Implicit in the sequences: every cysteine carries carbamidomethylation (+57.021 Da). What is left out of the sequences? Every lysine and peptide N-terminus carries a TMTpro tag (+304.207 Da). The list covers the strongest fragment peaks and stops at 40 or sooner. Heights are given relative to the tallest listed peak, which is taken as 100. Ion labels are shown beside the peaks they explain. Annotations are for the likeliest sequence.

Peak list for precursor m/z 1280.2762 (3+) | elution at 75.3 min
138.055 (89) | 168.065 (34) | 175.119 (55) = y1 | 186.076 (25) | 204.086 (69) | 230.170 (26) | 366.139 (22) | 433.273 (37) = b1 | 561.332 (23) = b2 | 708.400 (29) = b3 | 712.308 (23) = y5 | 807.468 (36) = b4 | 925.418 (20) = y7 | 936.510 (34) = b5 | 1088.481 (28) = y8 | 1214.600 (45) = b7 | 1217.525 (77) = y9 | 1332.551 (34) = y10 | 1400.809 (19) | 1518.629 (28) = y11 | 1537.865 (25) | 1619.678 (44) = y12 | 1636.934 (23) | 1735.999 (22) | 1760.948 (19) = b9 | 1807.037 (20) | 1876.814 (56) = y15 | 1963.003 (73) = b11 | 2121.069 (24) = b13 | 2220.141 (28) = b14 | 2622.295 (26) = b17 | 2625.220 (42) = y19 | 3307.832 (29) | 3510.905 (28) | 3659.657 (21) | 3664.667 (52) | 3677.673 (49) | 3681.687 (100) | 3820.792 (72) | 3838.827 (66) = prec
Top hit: QQFVEYDKNSDGTVTWDEYNVQMYDR - 0.99
Theoretical neutral mass: 3837.8078 Da | Mass error: -0.3 ppm | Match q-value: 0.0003

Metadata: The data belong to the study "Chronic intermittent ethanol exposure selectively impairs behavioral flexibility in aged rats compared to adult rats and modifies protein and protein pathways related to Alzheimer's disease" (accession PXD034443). Origin (species): Rattus norvegicus. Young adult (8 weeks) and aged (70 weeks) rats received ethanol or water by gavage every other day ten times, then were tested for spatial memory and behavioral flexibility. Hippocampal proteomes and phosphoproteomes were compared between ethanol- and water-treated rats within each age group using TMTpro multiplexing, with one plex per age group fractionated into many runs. The sample: material: hippocampus; time: young adult (8 weeks old at start); tmt mix: ethanol gavage and water gavage rats; fraction: 18. Proteins were subjected to digestion with trypsin. These spectra were measured on Q Exactive HF.